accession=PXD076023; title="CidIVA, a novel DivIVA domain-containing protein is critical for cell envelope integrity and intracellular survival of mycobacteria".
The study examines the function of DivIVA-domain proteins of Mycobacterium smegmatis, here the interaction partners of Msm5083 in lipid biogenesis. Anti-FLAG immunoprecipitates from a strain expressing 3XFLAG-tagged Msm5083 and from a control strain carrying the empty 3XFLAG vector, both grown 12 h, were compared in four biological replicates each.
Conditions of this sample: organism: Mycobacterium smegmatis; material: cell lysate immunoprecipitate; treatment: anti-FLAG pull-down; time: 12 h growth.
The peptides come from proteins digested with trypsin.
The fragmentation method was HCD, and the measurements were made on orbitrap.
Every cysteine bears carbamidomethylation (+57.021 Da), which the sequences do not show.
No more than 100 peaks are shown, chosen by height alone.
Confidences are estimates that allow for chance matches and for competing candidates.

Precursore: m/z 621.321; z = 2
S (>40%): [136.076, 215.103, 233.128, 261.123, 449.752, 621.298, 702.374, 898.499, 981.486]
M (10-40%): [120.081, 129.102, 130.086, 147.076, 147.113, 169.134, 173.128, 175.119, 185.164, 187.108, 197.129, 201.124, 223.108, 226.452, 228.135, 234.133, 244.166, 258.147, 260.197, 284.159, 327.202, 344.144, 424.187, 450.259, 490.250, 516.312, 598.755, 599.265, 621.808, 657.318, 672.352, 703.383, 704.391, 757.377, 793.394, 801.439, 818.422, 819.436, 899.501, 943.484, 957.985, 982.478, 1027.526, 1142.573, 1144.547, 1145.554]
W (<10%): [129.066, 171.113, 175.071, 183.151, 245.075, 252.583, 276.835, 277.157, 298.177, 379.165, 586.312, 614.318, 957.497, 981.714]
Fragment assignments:
175.119 → y1
516.312 → y4
702.374 → y6
801.439 → y7
898.499 → y8
449.752 → y8(2+)
1027.526 → y9
1142.573 → y10
215.103 → b2
344.144 → b3
187.108 → a2
703.383 → y6 M+1
704.391 → y6 M+2
899.501 → y8 M+1
Best match: VDEPVGELLDR (confidence 0.99)
Calculated monoisotopic mass: 1240.6299 Da
Neutral mass: 1240.627 Da